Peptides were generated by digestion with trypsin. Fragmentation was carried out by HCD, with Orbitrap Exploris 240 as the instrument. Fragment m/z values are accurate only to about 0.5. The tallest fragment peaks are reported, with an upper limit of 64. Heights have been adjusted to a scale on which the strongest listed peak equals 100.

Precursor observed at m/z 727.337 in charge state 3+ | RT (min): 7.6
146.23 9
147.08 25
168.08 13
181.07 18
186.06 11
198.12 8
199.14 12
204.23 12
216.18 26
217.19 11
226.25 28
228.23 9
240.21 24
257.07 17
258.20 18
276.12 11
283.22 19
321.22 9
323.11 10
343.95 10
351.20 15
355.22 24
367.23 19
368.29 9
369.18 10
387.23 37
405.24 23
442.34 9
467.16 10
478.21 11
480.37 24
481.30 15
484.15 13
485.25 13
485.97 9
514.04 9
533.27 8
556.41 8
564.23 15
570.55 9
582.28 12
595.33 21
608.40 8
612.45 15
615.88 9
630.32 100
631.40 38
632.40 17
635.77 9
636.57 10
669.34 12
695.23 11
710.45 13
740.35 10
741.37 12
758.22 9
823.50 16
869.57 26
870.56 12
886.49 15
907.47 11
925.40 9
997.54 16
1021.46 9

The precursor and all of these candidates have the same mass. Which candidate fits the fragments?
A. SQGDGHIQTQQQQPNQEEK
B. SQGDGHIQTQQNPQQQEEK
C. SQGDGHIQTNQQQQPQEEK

Pick C, SQGDGHIQTNQQQQPQEEK.

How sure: very strong, 99%
Peak annotations:
147.08,y(1)+
198.12,b(2)-H2O+
199.14,b(2)-NH3+
216.18,b(2)+
258.20,y(2)-H2O+
276.12,y(2)+
387.23,y(3)-H2O+
405.24,y(3)+
533.27,y(4)+
564.23,b(6)-H2O+
582.28,b(6)+
630.32,y(5)+
631.40,y(5)+ iso1
741.37,y(6)-NH3+
823.50,b(8)+
886.49,y(7)+
997.54,y(8)-NH3+